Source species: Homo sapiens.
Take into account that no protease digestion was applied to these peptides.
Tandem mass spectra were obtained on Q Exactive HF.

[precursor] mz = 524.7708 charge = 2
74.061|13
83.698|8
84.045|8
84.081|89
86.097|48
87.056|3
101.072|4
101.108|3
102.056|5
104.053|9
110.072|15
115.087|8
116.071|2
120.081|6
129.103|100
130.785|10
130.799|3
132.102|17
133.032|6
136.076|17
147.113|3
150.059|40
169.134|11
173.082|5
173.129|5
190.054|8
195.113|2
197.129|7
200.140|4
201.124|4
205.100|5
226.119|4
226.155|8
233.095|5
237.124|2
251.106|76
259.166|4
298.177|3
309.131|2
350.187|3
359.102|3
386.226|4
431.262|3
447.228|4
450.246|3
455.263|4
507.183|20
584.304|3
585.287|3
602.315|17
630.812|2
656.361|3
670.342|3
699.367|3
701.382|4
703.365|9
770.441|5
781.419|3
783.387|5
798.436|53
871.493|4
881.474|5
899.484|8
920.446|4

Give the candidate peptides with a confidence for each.
KSKEEPVTM
Match probability: 0.99

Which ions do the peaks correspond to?
150.06 [y1 +M] | 251.11 [y2 +T] | 447.23 [y4 +PV] | 920.45 [y8] | 602.32 [b5] | 699.37 [b6 +P] | 350.19 [b6^2+] | 798.44 [b7 +V] | 899.48 [b8 +T] | 450.25 [b8^2+] | 233.10 [y2-H2O] | 455.26 [b4-H2O] | 584.30 [b5-H2O] | 585.29 [b5-NH3] | 881.47 [b8-H2O] | 101.11 [a1] | 770.44 [a7] | 871.49 [a8] | 298.18 [internal PVT] | 74.06 [imm. T] | 84.05 [imm. E-H2O] | 84.08 [imm. K-NH3] | 102.06 [imm. E] | 104.05 [imm. M]

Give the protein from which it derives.
E3 ubiquitin-protein ligase RNF130 (RNF130, Q86XS8), residues 136 to 144.

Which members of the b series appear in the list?
b5, b6, b7 and b8.

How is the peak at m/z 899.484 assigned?
m/z 899.484 is b8: the first 8 residues (KSKEEPVT), charge 1+.

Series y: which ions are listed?
y1, y2, y4 and y8.